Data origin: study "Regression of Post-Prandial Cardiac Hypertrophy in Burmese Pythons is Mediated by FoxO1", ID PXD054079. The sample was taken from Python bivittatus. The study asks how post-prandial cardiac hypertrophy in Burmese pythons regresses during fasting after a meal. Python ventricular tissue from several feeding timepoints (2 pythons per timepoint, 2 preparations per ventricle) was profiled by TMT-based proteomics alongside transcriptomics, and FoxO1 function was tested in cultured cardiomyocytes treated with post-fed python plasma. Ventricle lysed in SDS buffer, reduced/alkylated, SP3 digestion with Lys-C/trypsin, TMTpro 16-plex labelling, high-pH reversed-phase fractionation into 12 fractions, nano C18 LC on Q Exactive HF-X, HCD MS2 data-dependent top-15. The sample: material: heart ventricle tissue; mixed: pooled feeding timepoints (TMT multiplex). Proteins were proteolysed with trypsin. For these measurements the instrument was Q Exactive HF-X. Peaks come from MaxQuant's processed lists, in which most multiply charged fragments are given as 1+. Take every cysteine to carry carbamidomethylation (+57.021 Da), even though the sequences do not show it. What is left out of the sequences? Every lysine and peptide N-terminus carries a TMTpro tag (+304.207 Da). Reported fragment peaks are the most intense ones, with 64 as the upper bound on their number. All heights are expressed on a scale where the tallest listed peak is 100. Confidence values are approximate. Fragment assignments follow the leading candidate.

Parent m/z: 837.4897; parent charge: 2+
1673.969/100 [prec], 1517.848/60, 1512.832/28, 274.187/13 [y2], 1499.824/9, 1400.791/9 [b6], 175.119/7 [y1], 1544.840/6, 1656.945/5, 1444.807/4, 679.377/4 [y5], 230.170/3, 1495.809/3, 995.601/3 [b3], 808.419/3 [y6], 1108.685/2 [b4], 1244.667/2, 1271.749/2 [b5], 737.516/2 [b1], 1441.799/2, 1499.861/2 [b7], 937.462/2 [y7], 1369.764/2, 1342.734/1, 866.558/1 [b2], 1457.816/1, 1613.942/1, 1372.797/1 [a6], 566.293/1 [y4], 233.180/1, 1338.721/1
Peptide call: KEEIYEVR
Match probability: 99%
Modifications: only the fixed ones; Calculated mass: 1672.9645 Da; Intensity explained: 54%; Species: Python bivittatus